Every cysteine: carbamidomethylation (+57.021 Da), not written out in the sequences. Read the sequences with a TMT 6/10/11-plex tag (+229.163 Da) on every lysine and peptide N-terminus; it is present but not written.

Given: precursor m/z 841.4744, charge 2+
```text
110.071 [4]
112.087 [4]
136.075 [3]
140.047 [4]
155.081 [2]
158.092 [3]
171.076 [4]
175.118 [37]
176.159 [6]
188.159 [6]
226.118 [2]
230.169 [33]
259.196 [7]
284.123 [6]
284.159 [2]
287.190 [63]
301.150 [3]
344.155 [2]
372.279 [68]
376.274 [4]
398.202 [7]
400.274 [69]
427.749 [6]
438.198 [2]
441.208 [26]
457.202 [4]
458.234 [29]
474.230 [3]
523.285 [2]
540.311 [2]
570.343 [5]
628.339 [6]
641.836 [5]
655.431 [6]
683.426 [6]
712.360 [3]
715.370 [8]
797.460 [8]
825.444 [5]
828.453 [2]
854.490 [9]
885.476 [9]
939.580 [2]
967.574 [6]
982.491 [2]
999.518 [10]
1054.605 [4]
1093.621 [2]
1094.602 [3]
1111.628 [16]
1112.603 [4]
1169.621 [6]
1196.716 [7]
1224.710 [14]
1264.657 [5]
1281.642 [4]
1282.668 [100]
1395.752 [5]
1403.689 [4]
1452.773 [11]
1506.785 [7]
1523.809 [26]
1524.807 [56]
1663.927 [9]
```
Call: GIP[+15.9949]GLNGLSGIPGER, strong, 90%
Calculated monoisotopic mass: 1680.9362 Da
Bond coverage: 12 of 14
Protein match: Collagen IV NC1 domain-containing protein (V9GW22)
Protein's organism: Nematostella vectensis
Neutral mass: 1680.934 Da
Annotation: 175.118 y1, 458.234 y4, 628.339 y6, 715.370 y7, 828.453 y8, 885.476 y9, 999.518 y10, 1112.603 y11, 1169.621 y12, 1282.668 y13, 641.836 y13²⁺, 1395.752 y14, 287.190 b1, 400.274 b2, 570.343 b4, 683.426 b5, 854.490 b7, 967.574 b8, 1054.605 b9, 1111.628 b10, 1224.710 b11, 158.092 y1-NH3, 344.155 y3-NH3, 441.208 y4-NH3, 982.491 y10-NH3, 1264.657 y13-H2O, 1093.621 b10-H2O, 1094.602 b10-NH3, 259.196 a1, 372.279 a2, 655.431 a5, 939.580 a8, 1196.716 a11, 155.081 internal PG, 171.076 internal P[+15.9949]G, 284.123 internal PGE, 284.159 internal IP[+15.9949]G, 398.202 internal P[+15.9949]GLN, 112.087 immonium R-NH3, 230.169 cleaved tag

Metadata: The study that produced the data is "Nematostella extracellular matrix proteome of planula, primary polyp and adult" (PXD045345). This one is from Nematostella vectensis. Digested with trypsin. The instrument used was Q Exactive.